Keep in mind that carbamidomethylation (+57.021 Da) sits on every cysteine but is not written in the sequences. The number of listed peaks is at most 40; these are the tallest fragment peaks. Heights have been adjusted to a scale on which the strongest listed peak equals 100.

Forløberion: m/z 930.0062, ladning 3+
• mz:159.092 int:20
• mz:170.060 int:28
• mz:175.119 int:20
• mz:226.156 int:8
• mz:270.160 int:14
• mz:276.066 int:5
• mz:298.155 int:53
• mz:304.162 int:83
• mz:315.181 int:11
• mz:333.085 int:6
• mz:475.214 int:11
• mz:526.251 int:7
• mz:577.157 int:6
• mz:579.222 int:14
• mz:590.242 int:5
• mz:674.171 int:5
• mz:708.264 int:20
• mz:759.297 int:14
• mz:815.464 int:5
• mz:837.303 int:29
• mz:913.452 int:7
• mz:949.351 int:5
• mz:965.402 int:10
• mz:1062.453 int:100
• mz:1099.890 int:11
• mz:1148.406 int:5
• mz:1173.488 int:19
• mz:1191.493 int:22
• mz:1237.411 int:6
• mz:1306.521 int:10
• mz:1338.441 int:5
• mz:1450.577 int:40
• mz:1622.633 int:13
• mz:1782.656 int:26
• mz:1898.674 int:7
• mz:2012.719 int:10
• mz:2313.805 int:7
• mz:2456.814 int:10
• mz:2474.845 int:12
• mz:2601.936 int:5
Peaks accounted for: [(175.119, "y1"), (304.162, "y2"), (579.222, "y4"), (708.264, "y5"), (837.303, "y6"), (965.402, "y7"), (1062.453, "y8"), (1191.493, "y9"), (1306.521, "y10"), (1450.577, "y12"), (1622.633, "y14"), (1782.656, "y15"), (949.351, "y16++"), (2012.719, "y17"), (1099.890, "y19++"), (2313.805, "y20"), (1237.411, "y21++"), (2601.936, "y22"), (315.181, "b2"), (475.214, "b3"), (590.242, "b4"), (1338.441, "b11"), (1173.488, "y9-H2O"), (1148.406, "y20-H2O++"), (2456.814, "y21-NH3"), (298.155, "b2-NH3"), (226.156, "int(PK)"), (276.066, "int(CD)"), (333.085, "int(CDG)"), (759.297, "int(PKEECD)"), (159.092, "immonium W")]
Peptide call: WKCDGEDDCGDGSDEPKEECDER
Confidence: 99%
Could also be: -
Chemical formula: C107H158N32O50S3
Theoretical neutral mass: 2786.9967 Da
Error: +0.0 ppm
Bonds covered: 18 of 22
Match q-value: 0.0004
Observed mass: 2786.997 Da
Residues the ladder does not order: G5-E6, G10-D11, G12-S13, C20-D21

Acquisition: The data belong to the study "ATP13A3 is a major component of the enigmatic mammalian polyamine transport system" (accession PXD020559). Sample source (organism): Cricetulus griseus. Recorded for this sample: strain: CHO cells; material: cells; extract: membrane fraction. The proteins had been digested by trypsin. Mass spectrometer used: Q Exactive HF. The peak lists were processed by MaxQuant, which moves fragments of known charge to their 1+ m/z.